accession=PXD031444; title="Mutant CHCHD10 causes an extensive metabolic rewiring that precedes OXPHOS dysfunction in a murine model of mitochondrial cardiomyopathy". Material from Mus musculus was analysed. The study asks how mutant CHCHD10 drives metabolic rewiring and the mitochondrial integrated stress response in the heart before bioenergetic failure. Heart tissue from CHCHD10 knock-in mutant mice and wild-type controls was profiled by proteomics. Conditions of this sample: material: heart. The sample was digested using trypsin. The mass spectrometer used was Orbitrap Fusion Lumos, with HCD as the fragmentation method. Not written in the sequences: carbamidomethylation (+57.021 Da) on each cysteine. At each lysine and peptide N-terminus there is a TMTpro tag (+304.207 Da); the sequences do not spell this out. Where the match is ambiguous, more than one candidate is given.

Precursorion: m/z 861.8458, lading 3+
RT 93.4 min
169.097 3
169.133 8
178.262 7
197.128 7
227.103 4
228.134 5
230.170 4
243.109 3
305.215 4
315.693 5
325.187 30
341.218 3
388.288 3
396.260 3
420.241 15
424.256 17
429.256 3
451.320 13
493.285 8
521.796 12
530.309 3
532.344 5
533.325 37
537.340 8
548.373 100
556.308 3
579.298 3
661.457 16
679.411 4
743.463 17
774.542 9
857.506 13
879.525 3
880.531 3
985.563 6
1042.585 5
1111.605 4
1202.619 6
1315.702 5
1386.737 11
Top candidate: DIPLNQGCLAPVQVIIPK
Posterior probability: 99%
Next best: none
Elemental formula: C105[13C]14H201N25[15N]4O31S
Calculated mass: 2582.5115 Da
Mass error: +1.6 ppm
Explained intensity: 82%
Bond coverage: 13 of 17
Precursor neutral mass: 2582.516 Da
Residues whose order the peaks leave open: P3-L4, P11-V14
Ion assignments: 169.097 [int. AP] | 169.133 [int. PV-28] | 197.128 [int. PV] | 228.134 [int. LN] | 243.109 [int. NQ] | 305.215 [whole tag] | 325.187 [int. PLN] | 341.218 [int. QVI] | 420.241 [b1] | 424.256 [int. PVQV] | 451.320 [y1] | 533.325 [b2] | 537.340 [int. PVQVI] | 548.373 [y2] | 661.457 [y3] | 743.463 [b4] | 774.542 [y4] | 857.506 [b5] | 985.563 [b6] | 1042.585 [b7] | 1202.619 [b8] | 1315.702 [b9] | 1386.737 [b10]